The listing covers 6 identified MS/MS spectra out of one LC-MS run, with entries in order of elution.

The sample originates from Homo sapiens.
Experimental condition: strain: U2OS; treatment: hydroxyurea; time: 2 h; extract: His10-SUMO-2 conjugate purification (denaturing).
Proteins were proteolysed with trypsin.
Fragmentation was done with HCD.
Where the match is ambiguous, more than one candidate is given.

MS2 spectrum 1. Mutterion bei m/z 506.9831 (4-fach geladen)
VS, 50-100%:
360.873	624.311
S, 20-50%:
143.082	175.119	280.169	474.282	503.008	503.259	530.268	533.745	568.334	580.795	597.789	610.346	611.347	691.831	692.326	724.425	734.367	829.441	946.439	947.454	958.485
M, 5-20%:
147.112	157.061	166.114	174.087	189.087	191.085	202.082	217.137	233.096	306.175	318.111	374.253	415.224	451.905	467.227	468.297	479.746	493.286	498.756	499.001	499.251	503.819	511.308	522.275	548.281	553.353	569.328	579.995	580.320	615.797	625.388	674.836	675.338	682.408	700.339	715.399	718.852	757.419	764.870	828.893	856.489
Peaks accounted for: y1 +K at 147.112, y3 +RA at 374.253, y4 +H at 511.308, y5 +G at 568.334, y6 +F at 715.399, y7 +N at 829.441, y7++ at 415.224, y8 +E at 958.485, y8++ at 479.746, y9++ +T at 530.268, y10++ +T at 580.795, y11++ +S at 624.311, y12++ +T at 674.836, b2 +NS at 202.082, y11-NH3++ at 615.797, a2 at 174.087, internal-MEG at 318.111, y12++ isotope at 675.338
Likeliest peptide: NSMEGASTSTTENFGHRAK 0.99
Chemical formula: C81H129N27O32S; Bond coverage: 12 of 18

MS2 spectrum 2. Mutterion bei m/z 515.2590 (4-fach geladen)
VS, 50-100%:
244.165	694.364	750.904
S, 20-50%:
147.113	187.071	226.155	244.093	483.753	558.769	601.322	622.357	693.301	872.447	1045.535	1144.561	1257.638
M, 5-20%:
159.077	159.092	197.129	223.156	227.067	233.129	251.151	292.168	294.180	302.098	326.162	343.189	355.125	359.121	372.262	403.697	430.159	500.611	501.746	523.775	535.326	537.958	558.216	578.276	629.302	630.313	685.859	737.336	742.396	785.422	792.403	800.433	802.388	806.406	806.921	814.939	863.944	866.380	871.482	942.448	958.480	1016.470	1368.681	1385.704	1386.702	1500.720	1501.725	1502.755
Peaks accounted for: y1 +K at 147.113, y2 +P at 244.165, y3 +K at 372.262, y4 +Y at 535.326, y5 +S at 622.357, y6 +Y at 785.422, y8 +PY at 1045.535, y9++ +R at 601.322, y10++ +W at 694.364, y11++ +L at 750.904, y12++ +Q at 814.939, y13++ +D at 872.447, b5 at 430.159, b6 +Q at 558.216, y2-H2O at 226.155, y11-NH3++ at 742.396, internal-GE-CO at 159.077, internal-GE at 187.071, internal-DQ at 244.093, internal-YK at 292.168, internal-GED at 302.098, internal-WR at 343.189, internal-GGED at 359.121, immonium W at 159.092
Likeliest peptide: AGGEDQLWRPYYSYKPK 0.99
Chemical formula: C96H136N24O27; Bond coverage: 12 of 16

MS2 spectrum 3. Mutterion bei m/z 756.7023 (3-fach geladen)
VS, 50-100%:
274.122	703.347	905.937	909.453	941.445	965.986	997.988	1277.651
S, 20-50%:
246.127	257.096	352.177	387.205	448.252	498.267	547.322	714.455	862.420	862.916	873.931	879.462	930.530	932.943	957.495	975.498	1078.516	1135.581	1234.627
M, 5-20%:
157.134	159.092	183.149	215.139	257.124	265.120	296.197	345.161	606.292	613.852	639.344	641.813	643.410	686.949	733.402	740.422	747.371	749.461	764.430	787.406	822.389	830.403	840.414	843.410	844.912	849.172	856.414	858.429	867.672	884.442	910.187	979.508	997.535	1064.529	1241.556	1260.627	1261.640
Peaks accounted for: y4 at 448.252, y5 +V at 547.322, y6 +W at 733.402, y8 +QN at 975.498, y15++ at 862.420, y16++ +S at 905.937, y17++ +A at 941.445, y18++ +L at 997.988, b2 +LC(+57.02) at 274.122, b3 +L at 387.205, y7-NH3 at 830.403, y8-H2O at 957.495, y16-CH4SO++ at 873.931, y17-CH4SO++ at 909.453, y17-NH3++ at 932.943, y18-CH4SO++ at 965.986, a2 at 246.127, internal-C(+57.02)LA at 345.161, immonium W at 159.092, y15++ isotope at 862.916
Likeliest peptide: LC(+57.02)LASSVM(+15.99)RSGDQNWVSVSR 0.90
Chemical formula: C93H154N30O32S2; Bond coverage: 8 of 19

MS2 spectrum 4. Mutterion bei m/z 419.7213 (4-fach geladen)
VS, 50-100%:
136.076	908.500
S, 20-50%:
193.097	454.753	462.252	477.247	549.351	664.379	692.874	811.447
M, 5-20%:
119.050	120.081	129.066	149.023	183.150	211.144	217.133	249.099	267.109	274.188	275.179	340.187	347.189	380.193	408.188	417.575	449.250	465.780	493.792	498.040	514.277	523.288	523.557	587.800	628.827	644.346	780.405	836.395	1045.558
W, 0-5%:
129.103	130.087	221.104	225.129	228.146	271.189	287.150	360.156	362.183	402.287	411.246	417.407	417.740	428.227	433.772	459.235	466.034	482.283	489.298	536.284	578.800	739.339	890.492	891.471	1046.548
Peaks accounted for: y3 +RVK at 402.287, y4 +F at 549.351, y4++ at 275.179, y5 +D at 664.379, y6 +F at 811.447, y7 +P at 908.500, y7++ at 454.753, y8 +H at 1045.558, y8++ at 523.288, y9++ +E at 587.800, y10++ +L at 644.346, y11++ +P at 692.874, y11+++ at 462.252, b2 +AG at 129.066, y1-H2O at 129.103, y1-NH3 at 130.087, y7-H2O at 890.492, y7-NH3 at 891.471, y8-H2O++ at 514.277, y9-H2O++ at 578.800, internal-PL-CO at 183.150, internal-PL at 211.144, internal-EH-H2O at 249.099, internal-EH at 267.109, internal-PLE at 340.187, internal-PFD at 360.156, internal-LEH-H2O at 362.183, internal-LEH at 380.193, internal-PLEH at 477.247, immonium F at 120.081, immonium Y at 136.076
Likeliest peptide: AGYPLEHPFDFRVK 0.99
Chemical formula: C80H114N20O20; Bond coverage: 10 of 13

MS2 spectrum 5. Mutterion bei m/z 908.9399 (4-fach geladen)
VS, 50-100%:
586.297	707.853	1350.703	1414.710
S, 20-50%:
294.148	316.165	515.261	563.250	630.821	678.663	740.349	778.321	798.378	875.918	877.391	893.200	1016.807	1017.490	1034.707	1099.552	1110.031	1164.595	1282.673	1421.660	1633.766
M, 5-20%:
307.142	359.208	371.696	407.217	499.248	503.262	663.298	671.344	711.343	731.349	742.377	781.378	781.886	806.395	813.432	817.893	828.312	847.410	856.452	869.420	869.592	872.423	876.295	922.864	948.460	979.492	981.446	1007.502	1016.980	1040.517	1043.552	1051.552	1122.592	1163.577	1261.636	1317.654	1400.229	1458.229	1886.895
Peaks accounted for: y2 +M(+15.99)K at 294.148, y5 +GPD at 563.250, y9 at 979.492, y11 +PS at 1163.577, y12++ +P at 630.821, y13 +G at 1317.654, y14 +P at 1414.710, y14++ at 707.853, y16++ +HW at 869.420, y23++ at 1261.636, b3 +FPA at 316.165, b5 +AQ at 515.261, b6 +A at 586.297, b8 +PD at 798.378, b18++ at 948.460, b19++ +H at 1016.980, b20++ +W at 1110.031, b20+++ at 740.349, y5-CH4SO at 499.248, y14-CH4SO at 1350.703
Likeliest peptide: FPAAQAPDPSETPKIETDHWPGPPSFAVVGPDM(+15.99)K 0.90
Chemical formula: C165H242N40O51S; Bond coverage: 14 of 33

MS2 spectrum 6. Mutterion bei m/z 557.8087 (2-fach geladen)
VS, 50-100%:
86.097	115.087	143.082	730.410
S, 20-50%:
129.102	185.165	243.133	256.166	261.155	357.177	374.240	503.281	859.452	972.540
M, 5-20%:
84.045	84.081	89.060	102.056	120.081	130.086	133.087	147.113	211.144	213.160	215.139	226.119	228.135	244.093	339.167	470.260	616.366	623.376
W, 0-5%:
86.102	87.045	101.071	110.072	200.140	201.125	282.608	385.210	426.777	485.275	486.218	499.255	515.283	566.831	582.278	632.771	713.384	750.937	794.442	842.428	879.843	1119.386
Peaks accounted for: y1 +K at 147.113, y2 +N at 261.155, y3 +L at 374.240, y4 +E at 503.281, y5 +I at 616.366, y6 +N at 730.410, y7 +E at 859.452, y8 +L at 972.540, b1 +(+43.01)-V at 143.082, b2 +L at 256.166, b3 +E at 385.210, b4 +N at 499.255, y1-H2O at 129.102, y1-NH3 at 130.086, y4-H2O at 485.275, y6-NH3 at 713.384, y7-NH3 at 842.428, a1 at 115.087, internal-NI-CO at 200.140, internal-LE-CO at 215.139, internal-NI at 228.135, internal-LE at 243.133, internal-EN at 244.093, internal-LEN-H2O at 339.167, internal-LEN at 357.177, internal-LENI at 470.260, internal-ENIE at 486.218, immonium E-H2O at 84.045, immonium K-NH3 at 84.081, immonium L/I at 86.097, immonium E at 102.056
Likeliest peptide: (+43.01)-VLENIELNK 0.99
Chemical formula: C48H83N13O17; Bond coverage: 8 of 8